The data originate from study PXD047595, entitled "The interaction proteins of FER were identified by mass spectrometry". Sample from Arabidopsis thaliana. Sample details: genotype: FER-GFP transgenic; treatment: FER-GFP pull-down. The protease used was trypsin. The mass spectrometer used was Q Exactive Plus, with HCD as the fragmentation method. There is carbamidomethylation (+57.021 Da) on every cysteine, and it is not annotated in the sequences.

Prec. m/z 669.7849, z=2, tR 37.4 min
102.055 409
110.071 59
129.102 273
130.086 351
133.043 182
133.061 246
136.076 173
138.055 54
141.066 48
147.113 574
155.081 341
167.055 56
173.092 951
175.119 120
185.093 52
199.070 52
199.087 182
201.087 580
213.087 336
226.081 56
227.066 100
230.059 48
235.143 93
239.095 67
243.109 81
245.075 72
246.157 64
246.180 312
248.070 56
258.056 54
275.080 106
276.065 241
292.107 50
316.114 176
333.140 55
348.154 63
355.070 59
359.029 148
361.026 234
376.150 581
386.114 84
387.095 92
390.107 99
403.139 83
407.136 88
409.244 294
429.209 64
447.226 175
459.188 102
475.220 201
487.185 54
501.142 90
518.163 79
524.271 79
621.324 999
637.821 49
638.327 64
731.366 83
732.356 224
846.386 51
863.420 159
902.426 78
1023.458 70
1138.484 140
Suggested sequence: AEDCNQPDYVK - 99%
Elemental formula: C55H83N15O22S | Precursor mass error: -0.4 ppm | Intensity explained: 72% | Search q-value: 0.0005 | Neutral mass: 1337.555 Da | Stretches of unproven order: A1-E2, N5-Q6
Labelled peaks: 102.055: imm(E) | 129.102: y1-H2O | 130.086: y1-NH3 | 133.043: imm(C(cam)) | 136.076: imm(Y) | 147.113: y1 | 173.092: a2 | 185.093: internal PD-CO | 201.087: b2 | 213.087: internal PD | 227.066: internal ED-H2O | 243.109: internal NQ | 245.075: internal ED | 246.180: y2 | 248.070: internal DC-CO | 275.080: internal CN | 276.065: internal DC | 316.114: b3 | 376.150: internal PDY | 390.107: internal DCN | 403.139: internal CNQ | 409.244: y3 | 475.220: internal PDYV | 518.163: internal DCNQ | 524.271: y4 | 621.324: y5 | 731.366: y6-H2O | 732.356: y6-NH3 | 863.420: y7 | 1023.458: y8 | 1138.484: y9